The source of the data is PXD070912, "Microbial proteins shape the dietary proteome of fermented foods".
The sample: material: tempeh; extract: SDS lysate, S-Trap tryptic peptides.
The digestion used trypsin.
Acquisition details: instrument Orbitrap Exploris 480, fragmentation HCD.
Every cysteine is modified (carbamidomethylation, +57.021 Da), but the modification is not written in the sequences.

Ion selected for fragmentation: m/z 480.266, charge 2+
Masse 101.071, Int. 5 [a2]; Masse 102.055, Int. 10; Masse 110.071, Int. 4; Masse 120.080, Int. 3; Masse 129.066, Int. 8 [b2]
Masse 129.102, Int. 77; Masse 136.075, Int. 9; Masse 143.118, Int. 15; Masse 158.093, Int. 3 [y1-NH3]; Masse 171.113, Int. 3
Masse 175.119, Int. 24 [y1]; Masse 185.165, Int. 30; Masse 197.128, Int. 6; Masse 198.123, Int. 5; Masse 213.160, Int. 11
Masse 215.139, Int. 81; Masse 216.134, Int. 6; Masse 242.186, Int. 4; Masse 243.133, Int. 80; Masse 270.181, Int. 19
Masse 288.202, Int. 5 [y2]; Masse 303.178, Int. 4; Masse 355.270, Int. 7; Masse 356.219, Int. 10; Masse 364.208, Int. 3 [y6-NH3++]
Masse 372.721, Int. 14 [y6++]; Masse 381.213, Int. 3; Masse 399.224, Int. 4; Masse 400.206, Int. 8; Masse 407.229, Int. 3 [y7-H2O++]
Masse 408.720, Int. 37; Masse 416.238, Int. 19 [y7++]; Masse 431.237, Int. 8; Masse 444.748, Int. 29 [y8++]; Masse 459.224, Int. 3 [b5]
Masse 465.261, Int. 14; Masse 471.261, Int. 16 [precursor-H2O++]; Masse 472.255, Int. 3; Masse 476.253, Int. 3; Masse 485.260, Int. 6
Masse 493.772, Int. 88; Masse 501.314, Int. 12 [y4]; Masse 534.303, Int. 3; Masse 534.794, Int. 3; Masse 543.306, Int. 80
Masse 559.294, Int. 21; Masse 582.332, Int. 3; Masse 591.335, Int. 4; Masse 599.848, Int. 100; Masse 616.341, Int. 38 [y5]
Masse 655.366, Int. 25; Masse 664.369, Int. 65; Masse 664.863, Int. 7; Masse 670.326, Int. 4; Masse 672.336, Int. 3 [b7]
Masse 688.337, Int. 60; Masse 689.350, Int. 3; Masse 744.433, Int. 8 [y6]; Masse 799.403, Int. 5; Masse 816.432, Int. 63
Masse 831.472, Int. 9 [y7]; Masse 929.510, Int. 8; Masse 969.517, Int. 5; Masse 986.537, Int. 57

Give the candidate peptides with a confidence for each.
AGSKDNVIR, 0.99

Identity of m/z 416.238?
m/z 416.238 = y7++; the last 7 residues (SKDNVIR), charge 2+.

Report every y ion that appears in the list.
y1, y2, y4, y5, y6, y7 and y8.

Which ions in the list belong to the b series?
b2, b5 and b7.

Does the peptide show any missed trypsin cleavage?
1 left uncut: after K4.